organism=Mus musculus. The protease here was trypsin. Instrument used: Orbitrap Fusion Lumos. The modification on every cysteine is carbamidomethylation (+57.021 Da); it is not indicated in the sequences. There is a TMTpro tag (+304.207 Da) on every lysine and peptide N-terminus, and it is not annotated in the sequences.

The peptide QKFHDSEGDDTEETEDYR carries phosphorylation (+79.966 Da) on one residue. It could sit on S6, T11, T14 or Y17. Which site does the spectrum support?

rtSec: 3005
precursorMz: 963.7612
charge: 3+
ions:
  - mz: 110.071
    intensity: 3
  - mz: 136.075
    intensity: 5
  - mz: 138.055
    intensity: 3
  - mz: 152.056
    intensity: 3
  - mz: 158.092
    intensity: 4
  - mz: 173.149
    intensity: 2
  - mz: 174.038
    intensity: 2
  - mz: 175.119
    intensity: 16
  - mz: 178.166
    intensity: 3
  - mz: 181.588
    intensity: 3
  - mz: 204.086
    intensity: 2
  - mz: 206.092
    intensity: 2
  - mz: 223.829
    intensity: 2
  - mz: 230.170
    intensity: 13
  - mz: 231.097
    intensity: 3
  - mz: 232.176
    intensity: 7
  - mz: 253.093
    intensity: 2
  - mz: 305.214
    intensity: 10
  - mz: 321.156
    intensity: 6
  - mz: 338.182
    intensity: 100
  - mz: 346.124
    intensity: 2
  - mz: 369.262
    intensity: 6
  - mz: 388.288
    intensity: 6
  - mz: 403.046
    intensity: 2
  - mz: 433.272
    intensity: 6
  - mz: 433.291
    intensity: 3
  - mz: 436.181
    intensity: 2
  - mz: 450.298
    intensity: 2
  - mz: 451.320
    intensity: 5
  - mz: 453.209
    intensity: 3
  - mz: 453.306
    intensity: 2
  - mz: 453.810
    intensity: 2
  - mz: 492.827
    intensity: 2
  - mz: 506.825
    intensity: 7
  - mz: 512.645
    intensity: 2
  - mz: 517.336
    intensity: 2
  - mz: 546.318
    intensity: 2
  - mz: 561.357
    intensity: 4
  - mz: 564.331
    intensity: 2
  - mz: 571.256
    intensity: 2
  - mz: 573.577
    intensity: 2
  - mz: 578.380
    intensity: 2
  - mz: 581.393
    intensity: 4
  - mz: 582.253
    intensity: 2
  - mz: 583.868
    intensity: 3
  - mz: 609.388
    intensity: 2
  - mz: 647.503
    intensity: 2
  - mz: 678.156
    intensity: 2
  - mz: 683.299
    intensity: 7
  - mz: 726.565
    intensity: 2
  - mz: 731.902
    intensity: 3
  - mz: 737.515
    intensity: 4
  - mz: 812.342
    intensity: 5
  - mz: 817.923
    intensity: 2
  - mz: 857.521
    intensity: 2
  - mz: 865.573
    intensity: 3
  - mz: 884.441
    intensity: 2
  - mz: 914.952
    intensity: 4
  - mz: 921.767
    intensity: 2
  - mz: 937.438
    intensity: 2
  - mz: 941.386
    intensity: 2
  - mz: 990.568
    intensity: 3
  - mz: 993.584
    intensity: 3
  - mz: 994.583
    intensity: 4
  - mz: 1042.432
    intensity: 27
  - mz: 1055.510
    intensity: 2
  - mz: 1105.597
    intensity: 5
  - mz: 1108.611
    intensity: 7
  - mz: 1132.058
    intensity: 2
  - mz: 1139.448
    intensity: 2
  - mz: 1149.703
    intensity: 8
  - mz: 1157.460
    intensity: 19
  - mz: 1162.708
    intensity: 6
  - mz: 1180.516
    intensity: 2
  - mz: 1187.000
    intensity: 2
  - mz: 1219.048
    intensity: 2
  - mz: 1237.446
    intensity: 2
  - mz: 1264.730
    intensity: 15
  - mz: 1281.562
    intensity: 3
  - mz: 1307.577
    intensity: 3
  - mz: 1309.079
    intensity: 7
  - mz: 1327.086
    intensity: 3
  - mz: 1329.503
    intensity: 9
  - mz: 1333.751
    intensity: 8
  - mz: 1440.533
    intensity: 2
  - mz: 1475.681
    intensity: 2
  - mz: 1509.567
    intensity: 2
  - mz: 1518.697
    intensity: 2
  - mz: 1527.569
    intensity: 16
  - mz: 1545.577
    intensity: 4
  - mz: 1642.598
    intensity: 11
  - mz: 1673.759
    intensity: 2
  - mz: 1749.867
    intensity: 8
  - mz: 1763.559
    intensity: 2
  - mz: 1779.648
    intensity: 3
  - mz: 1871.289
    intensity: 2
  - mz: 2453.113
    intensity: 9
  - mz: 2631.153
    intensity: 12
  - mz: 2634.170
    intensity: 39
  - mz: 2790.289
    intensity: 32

It is on S6, making the peptide QKFHDS[Phospho]EGDDTEETEDYR. S6 fits y8 at 1042.432, y9 at 1157.460 and y11 at 1329.503; the alternative, T11, fails to. y8 at 1042.432, y9 at 1157.460 and y11 at 1329.503 can be explained by S6 but not by T14. S6, not Y17, is consistent with y2 at 338.182, y8 at 1042.432 and y9 at 1157.460.

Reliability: almost certain
Identified fragments:
338.182  y2
1042.432  y8
1157.460  y9
175.119  y1
1527.569  y13-H3PO4
1264.730  b5
1642.598  y14-H3PO4
305.214  tag ion
1329.503  y11
1333.751  b6-H3PO4
1749.867  b10-H3PO4
1149.703  b4
506.825  b3^2
683.299  y5
321.156  y2-NH3
433.272  b1
812.342  y6
136.075  imm. Y
158.092  y1-NH3
453.209  y3
433.291  b2^2
865.573  b2
110.071  imm. H
731.902  b7-H3PO4^2
1779.648  y15-H3PO4
231.097  TE internal
817.923  b9-H3PO4^2
1139.448  y9-H2O
1440.533  y12-H2O
941.386  y7
1219.048  b15^2
582.253  y4
253.093  HD internal
436.181  y3-NH3
346.124  DTE internal